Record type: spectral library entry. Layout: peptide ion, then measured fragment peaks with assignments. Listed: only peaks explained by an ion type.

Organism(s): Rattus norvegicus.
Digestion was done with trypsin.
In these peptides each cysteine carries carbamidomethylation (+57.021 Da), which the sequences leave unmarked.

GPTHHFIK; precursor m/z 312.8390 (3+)
110.071 / 100 Imm-H
120.081 / 46 Imm-F
127.086 / 50 a2
129.102 / 46 y1-H2O
130.086 / 54 y1-NH3
147.112 / 47 y1
155.081 / 11 b2
171.112 / 5 internal-PT-CO
199.107 / 2 internal-PT
211.118 / 4 internal-TH-CO
221.102 / 5 internal-TH-H2O
239.113 / 21 internal-TH
242.185 / 1 y2-H2O
247.130 / 2 internal-HH-CO
257.139 / 17 internal-HF-CO
260.196 / 8 y2
272.665 / 5 y4²⁺
275.124 / 12 internal-HH
285.134 / 31 internal-HF
293.832 / 2 y7³⁺
318.155 / 3 internal-PTH-H2O
336.166 / 3 internal-PTH
341.194 / 11 y5²⁺
358.161 / 6 internal-THH-H2O
376.171 / 18 internal-THH
382.713 / 1 y6-H2O²⁺
391.718 / 7 y6²⁺
398.217 / 7 internal-HFI
407.264 / 8 y3
422.191 / 4 internal-HHF
473.223 / 4 internal-PTHH
523.240 / 8 internal-THHF
535.276 / 3 internal-HHFI
544.322 / 13 y4
620.292 / 2 internal-PTHHF
681.380 / 2 y5
Certainty: high, 99%

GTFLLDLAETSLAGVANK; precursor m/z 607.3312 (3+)
102.055 / 14 Imm-E
120.081 / 100 Imm-F
129.102 / 37 y1-H2O
130.086 / 5 y1-NH3
131.081 / 10 y2²⁺
141.066 / 7 b2-H2O
147.113 / 10 y1
157.097 / 8 internal-GV
157.133 / 5 internal-LA-CO
159.076 / 7 b2
173.092 / 2 internal-AE-CO
173.128 / 8 internal-SL-CO
183.113 / 4 internal-SL-H2O
185.128 / 7 internal-LA
199.180 / 4 internal-LL-CO
201.087 / 8 internal-AE
201.123 / 19 internal-SL
227.175 / 4 internal-LL
228.134 / 11 internal-AGV
229.118 / 13 internal-LD
242.149 / 4 internal-LAG
244.129 / 8 y2-NH3
261.156 / 23 y2
288.134 / 32 b3-H2O
299.171 / 4 internal-AGVA
300.154 / 6 internal-DLA
306.145 / 12 b3
332.192 / 23 y3
342.201 / 12 internal-LLD
419.228 / 5 b4
431.260 / 5 y4
488.282 / 29 y5
559.319 / 25 y6
629.327 / 4 b6-H2O
672.402 / 5 y7
759.433 / 7 y8
860.480 / 5 y9
989.518 / 3 y10
Certainty: high, 99%

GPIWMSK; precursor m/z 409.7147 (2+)
127.086 / 100 a2
129.102 / 37 y1-H2O
130.086 / 18 y1-NH3
147.112 / 24 y1
155.081 / 74 b2
159.091 / 18 Imm-W
183.149 / 18 internal-PI-CO
211.144 / 6 internal-PI
216.134 / 10 y2-H2O
234.144 / 60 y2
240.170 / 6 a3
272.175 / 8 internal-IW-CO
290.132 / 10 internal-WM-CO
300.170 / 24 internal-IW
318.126 / 6 internal-WM
365.185 / 29 y3
381.204 / 4 y6²⁺
405.157 / 4 internal-WMS
551.264 / 29 y4
664.348 / 11 y5
Certainty: high, 99%

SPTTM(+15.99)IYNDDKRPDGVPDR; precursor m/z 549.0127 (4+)
112.087 / 6 Imm-R-NH3
136.076 / 100 Imm-Y
157.097 / 41 a2
158.093 / 7 y1-NH3
175.119 / 84 y1
185.092 / 25 b2
194.103 / 8 y3²⁺
213.087 / 9 internal-PD
249.091 / 16 internal-TM(+15.99)
268.129 / 8 b3-H2O
350.138 / 6 internal-TTM(+15.99)
369.177 / 6 b4-H2O
370.172 / 14 y3-NH3
387.200 / 25 y3
447.190 / 8 internal-PTTM(+15.99)
516.213 / 7 b5-H2O
520.286 / 46 y9²⁺
534.223 / 6 b5
543.290 / 25 y5
577.801 / 14 y10²⁺
629.299 / 6 b6-H2O
635.314 / 12 y11²⁺
647.307 / 6 b6
683.821 / 13 y12-NH3²⁺
692.334 / 27 y12²⁺
755.369 / 14 y7
765.352 / 6 y13-NH3²⁺
773.866 / 22 y13²⁺
830.408 / 11 y14²⁺
830.911 / 12 y14²⁺ M+1
Certainty: high, 99%

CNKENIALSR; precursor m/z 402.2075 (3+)
102.055 / 11 Imm-E
112.087 / 12 Imm-R-NH3
133.043 / 32 a1
157.133 / 21 internal-IA-CO
158.092 / 29 y1-NH3
173.128 / 15 internal-LS-CO
175.119 / 94 y1
185.128 / 11 internal-IA
201.123 / 10 internal-LS
245.124 / 36 y2-NH3
258.054 / 6 b2-NH3
262.151 / 38 y2
275.080 / 18 b2
375.234 / 75 y3
446.271 / 100 y4
514.206 / 9 b4-H2O
532.217 / 11 b4
629.232 / 15 b5-NH3
646.260 / 23 b5
Certainty: high, 99%